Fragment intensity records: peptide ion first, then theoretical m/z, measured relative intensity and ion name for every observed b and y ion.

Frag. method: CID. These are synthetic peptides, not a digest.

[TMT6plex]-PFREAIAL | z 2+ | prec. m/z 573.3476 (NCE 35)
203.14 4 <y2> / 316.22 6 <y3> / 380.22 8 <b4++> / 387.26 1 <y4> / 415.74 19 <b5++> / 472.28 45 <b6++> / 474.29 3 <b2> / 507.80 100 <b7++> / 516.30 81 <y5> / 630.39 2 <b3> /
672.40 2 <y6> / 759.44 2 <b4> / 819.47 2 <y7> / 830.47 7 <b5> / 943.56 12 <b6> / 1014.59 5 <b7>

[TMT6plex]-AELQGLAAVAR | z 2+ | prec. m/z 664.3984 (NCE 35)
246.16 5 <y2> / 300.70 3 <y6++> / 301.21 32 <b1> / 329.21 1 <y7++> / 345.22 5 <y3> / 416.26 10 <y4> / 430.25 93 <b2> / 487.30 18 <y5> / 543.33 42 <b3> / 600.38 10 <y6> /
657.40 14 <y7> / 671.39 46 <b4> / 728.41 100 <b5> / 785.46 54 <y8> / 841.50 45 <b6> / 898.55 89 <y9> / 912.54 44 <b7> / 983.57 67 <b8> / 1027.59 55 <y10> / 1082.64 36 <b9> /
1153.68 36 <b10>

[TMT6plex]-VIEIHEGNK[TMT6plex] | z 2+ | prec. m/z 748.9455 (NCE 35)
329.24 32 <b1> / 376.28 23 <y1> / 407.22 3 <y5++> / 411.26 1 <b5++> / 442.32 27 <b2> / 463.77 3 <y6++> / 490.32 6 <y2> / 528.29 3 <y7++> / 547.34 81 <y3> / 561.31 2 <b8++> /
571.37 100 <b3> / 584.83 10 <y8++> / 676.38 55 <y4> / 684.45 66 <b4> / 813.44 97 <y5> / 821.51 35 <b5> / 926.53 48 <y6> / 950.55 46 <b6> / 1007.57 6 <b7> / 1055.57 36 <y7> /
1121.62 12 <b8> / 1168.65 47 <y8>

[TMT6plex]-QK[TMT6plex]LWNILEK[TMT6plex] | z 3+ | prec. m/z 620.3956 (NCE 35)
358.23 18 <b1> / 376.28 50 <y1> / 414.79 26 <b3++> / 423.27 1 <y5++> / 505.32 35 <y2> / 507.83 30 <b4++> / 516.31 5 <y6++> / 564.85 100 <b5++> / 572.85 2 <y7++> / 677.93 39 <b7++> /
715.49 2 <b2> / 731.49 18 <y4> / 742.46 32 <b8++> / 751.48 9 <y8++> / 828.57 7 <b3> / 845.53 24 <y5> / 1014.65 2 <b4> / 1031.61 8 <y6> / 1128.69 2 <b5> / 1144.69 2 <y7> /
1241.78 1 <b6>

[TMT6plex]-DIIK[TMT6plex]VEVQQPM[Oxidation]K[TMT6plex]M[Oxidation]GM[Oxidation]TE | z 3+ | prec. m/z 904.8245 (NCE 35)
464.82 8 <b4++> / 578.87 33 <b6++> / 601.28 8 <y8++> / 628.40 33 <b7++> / 692.43 58 <b8++> / 756.46 100 <b9++> / 878.51 25 <b11++> / 1057.14 8 <b12++> / 1201.55 33 <y8> / 1511.92 17 <b9>

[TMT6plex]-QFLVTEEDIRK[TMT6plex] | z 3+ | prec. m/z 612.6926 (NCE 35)
266.69 1 <y2++> / 323.23 100 <y3++> / 358.23 4 <b1> / 376.28 9 <y1> / 380.75 6 <y4++> / 445.27 13 <y5++> / 505.30 3 <b2> / 560.31 2 <y7++> / 618.38 3 <b3> / 666.39 3 <y9++> /
717.45 6 <b4> / 730.90 3 <b10++> / 739.92 18 <y10++> / 818.50 2 <b5> / 947.54 5 <b6> / 1076.58 2 <b7> / 1191.61 23 <b8>

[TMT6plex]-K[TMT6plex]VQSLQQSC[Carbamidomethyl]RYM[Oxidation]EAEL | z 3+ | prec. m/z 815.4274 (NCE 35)
407.78 6 <b3++> / 451.30 6 <b4++> / 507.84 6 <b5++> / 571.87 13 <b6++> / 587.43 2 <b1> / 635.90 7 <b7++> / 679.41 4 <b8++> / 759.43 4 <b9++> / 772.35 100 <y12++> / 837.48 6 <b10++> /
919.01 4 <b11++> / 992.53 6 <b12++> / 1057.05 9 <b13++> / 1092.57 15 <b14++> / 1157.09 4 <b15++> / 1174.49 2 <y9> / 1302.55 2 <y10>

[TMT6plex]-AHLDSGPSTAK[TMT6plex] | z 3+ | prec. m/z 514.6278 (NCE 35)
276.18 5 <b3++> / 301.21 2 <b1> / 333.69 14 <b4++> / 366.73 35 <y5++> / 376.28 46 <y1> / 377.21 32 <b5++> / 395.24 12 <y6++> / 405.72 25 <b6++> / 438.27 18 <b2> / 447.31 49 <y2> /
454.25 28 <b7++> / 496.27 100 <y8++> / 497.76 68 <b8++> / 548.36 44 <y3> / 551.35 5 <b3> / 552.81 5 <y9++> / 583.80 16 <b10++> / 621.34 5 <y10++> / 635.39 14 <y4> / 666.38 14 <b4> /
732.45 12 <y5> / 753.41 11 <b5> / 789.47 7 <y6> / 810.43 28 <b6> / 876.50 5 <y7>

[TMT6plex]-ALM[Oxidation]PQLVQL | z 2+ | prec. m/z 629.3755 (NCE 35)
260.16 31 <y2> / 359.23 12 <y3> / 414.29 4 <b2> / 472.31 4 <y4> / 561.33 43 <b3> / 697.42 29 <y6> / 786.44 12 <b5> / 844.46 2 <y7> / 899.52 39 <b6> / 998.59 100 <b7>

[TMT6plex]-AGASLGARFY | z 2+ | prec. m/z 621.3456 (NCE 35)
301.21 28 <b1> / 329.15 2 <y2> / 358.23 20 <b2> / 429.27 24 <b3> / 442.73 1 <y8++> / 457.27 3 <b8++> / 485.25 10 <y3> / 516.30 34 <b4> / 530.81 1 <b9++> / 556.29 10 <y4> /
613.31 35 <y5> / 629.38 14 <b5> / 686.40 39 <b6> / 726.39 15 <y6> / 757.44 100 <b7> / 813.43 29 <y7> / 884.46 16 <y8> / 941.48 70 <y9>

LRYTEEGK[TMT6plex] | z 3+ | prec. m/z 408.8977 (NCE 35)
188.64 2 <y1++> / 217.13 13 <b3++> / 267.66 2 <b4++> / 270.19 5 <b2> / 281.67 20 <y3++> / 332.18 30 <b5++> / 346.19 3 <y4++> / 376.28 25 <y1> / 396.70 100 <b6++> / 425.21 13 <b7++> /
433.30 81 <y2> / 478.25 4 <y6++> / 534.30 10 <b4> / 556.30 2 <y7++> / 562.34 17 <y3> / 663.35 31 <b5> / 792.43 5 <y5>

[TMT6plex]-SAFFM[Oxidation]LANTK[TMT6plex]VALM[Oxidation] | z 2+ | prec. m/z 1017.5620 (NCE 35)
535.31 11 <b3> / 682.38 11 <b4> / 793.44 22 <b10++> / 829.41 11 <b5> / 842.98 22 <b11++> / 878.50 39 <b12++> / 907.55 6 <y6> / 935.04 100 <b13++> / 942.50 11 <b6> / 1092.63 6 <y8>